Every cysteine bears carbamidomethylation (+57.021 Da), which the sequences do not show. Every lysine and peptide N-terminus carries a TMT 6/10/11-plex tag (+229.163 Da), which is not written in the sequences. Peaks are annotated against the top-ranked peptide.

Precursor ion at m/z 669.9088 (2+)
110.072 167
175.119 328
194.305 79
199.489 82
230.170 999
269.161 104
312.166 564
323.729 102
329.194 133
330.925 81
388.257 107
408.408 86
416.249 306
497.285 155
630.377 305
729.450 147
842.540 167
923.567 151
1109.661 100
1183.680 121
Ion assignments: 175.119: y1 +R | 329.194: y3 +PG | 497.285: y5 +PA | 923.567: y9 | 416.249: b1 +W | 630.377: b3 +LT | 729.450: b4 +V | 842.540: b5 +L | 312.166: y3-NH3 | 388.257: a1 | 230.170: intact tag
ID: WLTVLPAPGR, 99%
Molecular formula: C61[13C]4H104N15[15N]O14
Backbone bonds with an ion: 6 of 9
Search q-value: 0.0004
Species: Homo sapiens
Neutral mass: 1337.803 Da
Cleavage: one end was not made by the enzyme
Residues the ladder does not order: L2-T3, P6-A7, P8-G9

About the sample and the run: The sample derives from Homo sapiens. The sample: material: lysate mix of HEK293, K-562, HepG2 cells and placenta; method: kinobeads pull-down, TMT labelled. Proteolytic enzyme: trypsin.